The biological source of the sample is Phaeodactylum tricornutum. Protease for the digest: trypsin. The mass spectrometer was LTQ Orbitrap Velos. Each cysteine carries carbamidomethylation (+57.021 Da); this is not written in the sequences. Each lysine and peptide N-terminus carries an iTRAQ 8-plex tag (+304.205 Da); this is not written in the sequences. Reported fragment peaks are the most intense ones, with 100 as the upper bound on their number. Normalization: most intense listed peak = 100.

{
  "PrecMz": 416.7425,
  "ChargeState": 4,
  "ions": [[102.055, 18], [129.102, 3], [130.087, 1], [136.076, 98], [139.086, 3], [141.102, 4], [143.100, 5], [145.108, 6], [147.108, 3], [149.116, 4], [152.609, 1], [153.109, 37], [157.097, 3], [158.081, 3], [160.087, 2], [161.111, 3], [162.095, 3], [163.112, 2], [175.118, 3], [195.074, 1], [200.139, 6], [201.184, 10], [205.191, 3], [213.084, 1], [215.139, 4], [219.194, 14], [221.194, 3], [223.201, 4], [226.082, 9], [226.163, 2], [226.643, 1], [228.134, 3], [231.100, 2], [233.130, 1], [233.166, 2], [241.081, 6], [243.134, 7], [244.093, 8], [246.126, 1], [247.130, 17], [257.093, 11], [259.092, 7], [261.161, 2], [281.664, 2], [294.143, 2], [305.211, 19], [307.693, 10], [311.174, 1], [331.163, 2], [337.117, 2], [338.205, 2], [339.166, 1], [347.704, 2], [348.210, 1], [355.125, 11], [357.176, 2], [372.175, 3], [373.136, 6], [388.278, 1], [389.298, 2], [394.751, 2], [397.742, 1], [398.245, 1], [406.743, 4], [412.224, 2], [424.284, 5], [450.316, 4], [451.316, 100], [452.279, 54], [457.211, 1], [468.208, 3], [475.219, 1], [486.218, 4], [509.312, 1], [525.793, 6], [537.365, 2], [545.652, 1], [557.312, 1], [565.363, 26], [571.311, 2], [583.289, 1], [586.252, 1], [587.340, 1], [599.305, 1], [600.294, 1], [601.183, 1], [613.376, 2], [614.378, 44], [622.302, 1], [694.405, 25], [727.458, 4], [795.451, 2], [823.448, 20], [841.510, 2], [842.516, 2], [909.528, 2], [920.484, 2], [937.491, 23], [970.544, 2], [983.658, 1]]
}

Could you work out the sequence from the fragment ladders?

Charge 4+ and m/z 416.7425 put the neutral mass of the precursor at 1662.941 Da.

Beginning at water plus a proton (19.018), read the y ions from the C-terminus:
y1 451.316: +432.298 = K(+304.21)
y2 614.378: +163.062 = Y
y3 727.458: +113.080 = L/I
y4 841.510: +114.052 = N
y5 970.544: +129.034 = E
From the final y ion to the whole peptide (MH+): 693.40 = a stretch that the mass alone does not identify

b fragments, read from the N-terminus, starting with one proton (1.007):
b1 452.279: +451.272 = F with the terminal +304.21
b2 565.363: +113.084 = L/I
b3 694.405: +129.042 = E
b4 823.448: +129.043 = E
b5 937.491: +114.043 = N
What remains between the final b ion and the whole peptide (MH+, less water)? 708.45 = a stretch that the mass alone does not identify

It matches FLEENLYK, which is 1662.944 Da by calculation. The ladders do not distinguish L from I.

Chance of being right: 0.99
Matched peaks:
102.055  immonium E
136.076  immonium Y
200.139  int. NL-CO
215.139  int. LE-CO
226.082  int. EN-H2O
226.163  y1 2+
228.134  int. NL
241.081  int. EE-H2O
243.134  int. LE
244.093  int. EN
259.092  int. EE
305.211  cleaved tag
307.693  y2 2+
339.166  int. ENL-H2O
355.125  int. EEN-H2O
357.176  int. ENL
372.175  int. LEE
373.136  int. EEN
424.284  a1
451.316  y1
452.279  b1
486.218  int. LEEN
537.365  a2
565.363  b2
614.378  y2
694.405  b3
727.458  y3
795.451  a4
823.448  b4
841.510  y4
842.516  y4 13C
937.491  b5
970.544  y5